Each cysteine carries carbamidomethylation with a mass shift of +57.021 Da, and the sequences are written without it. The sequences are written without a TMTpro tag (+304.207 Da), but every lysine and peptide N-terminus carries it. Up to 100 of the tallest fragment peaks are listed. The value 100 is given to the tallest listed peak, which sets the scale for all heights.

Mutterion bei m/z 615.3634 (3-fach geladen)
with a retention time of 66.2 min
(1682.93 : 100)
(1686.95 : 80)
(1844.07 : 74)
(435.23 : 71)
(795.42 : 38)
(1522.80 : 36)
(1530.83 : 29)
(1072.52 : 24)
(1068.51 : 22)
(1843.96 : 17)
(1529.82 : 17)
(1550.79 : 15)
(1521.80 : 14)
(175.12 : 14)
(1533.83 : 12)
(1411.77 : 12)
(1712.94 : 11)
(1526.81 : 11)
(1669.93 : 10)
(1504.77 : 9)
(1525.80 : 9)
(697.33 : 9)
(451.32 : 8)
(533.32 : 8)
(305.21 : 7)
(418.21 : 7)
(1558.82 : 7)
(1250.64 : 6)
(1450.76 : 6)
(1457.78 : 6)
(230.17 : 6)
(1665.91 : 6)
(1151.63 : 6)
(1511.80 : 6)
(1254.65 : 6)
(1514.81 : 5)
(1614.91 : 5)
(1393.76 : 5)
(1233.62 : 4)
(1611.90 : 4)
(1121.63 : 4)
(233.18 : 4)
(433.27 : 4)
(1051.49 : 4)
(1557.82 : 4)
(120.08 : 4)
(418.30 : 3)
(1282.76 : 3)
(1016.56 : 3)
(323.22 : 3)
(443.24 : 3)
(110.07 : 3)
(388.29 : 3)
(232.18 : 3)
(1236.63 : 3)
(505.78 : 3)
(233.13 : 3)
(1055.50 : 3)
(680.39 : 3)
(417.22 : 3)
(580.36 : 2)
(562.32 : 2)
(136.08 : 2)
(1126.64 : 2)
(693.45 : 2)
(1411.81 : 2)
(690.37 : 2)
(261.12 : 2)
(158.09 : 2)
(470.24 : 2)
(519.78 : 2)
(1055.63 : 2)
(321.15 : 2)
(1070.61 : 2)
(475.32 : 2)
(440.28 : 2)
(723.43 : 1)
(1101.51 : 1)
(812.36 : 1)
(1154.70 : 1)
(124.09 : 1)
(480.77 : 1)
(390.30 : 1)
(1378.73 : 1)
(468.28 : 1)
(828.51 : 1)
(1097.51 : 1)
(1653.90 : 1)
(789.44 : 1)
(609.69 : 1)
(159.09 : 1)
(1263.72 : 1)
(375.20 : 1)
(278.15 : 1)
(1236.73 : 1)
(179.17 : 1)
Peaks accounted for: none
Leading candidate: unassigned
Neutral mass: 1843.068 Da

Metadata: Taxonomy: Rattus norvegicus. Conditions of this sample: material: hippocampus; time: aged (70 weeks old at start); tmt mix: ethanol gavage and water gavage rats; fraction: 24. Proteolysis was carried out with trypsin. MS instrument: Q Exactive HF.